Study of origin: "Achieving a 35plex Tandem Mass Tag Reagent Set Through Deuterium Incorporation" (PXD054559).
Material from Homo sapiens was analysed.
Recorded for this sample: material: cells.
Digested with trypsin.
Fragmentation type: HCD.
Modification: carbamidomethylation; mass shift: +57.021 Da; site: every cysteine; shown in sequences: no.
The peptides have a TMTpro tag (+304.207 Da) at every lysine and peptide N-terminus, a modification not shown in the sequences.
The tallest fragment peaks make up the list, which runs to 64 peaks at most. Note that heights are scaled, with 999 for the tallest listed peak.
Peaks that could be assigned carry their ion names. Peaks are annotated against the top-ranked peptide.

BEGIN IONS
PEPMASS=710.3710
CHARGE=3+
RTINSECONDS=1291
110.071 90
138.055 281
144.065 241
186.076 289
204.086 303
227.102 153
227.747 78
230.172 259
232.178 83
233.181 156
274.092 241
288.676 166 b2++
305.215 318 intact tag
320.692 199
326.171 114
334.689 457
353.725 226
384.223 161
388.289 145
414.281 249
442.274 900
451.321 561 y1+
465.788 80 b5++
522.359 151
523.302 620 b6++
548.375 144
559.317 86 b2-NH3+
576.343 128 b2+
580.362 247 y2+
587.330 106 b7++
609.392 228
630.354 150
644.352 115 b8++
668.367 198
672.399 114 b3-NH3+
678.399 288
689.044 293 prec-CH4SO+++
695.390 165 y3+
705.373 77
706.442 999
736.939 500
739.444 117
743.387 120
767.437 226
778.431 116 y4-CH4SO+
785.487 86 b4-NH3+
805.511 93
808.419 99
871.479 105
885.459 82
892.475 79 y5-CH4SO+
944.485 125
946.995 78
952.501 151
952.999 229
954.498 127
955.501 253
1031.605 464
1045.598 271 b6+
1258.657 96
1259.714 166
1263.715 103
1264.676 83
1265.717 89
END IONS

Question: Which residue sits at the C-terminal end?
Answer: Lysine, symbol K.

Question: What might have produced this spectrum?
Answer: RDLIQDQNM(ox)DEK
Match confidence: fairly confident, 90%

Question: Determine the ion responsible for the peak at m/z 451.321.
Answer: The peak at m/z 451.321 comes from y1+, that is, the last residue (K), charge 1+.

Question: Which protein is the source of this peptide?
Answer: Pinin (PNN, Q9H307), residues 126 to 137.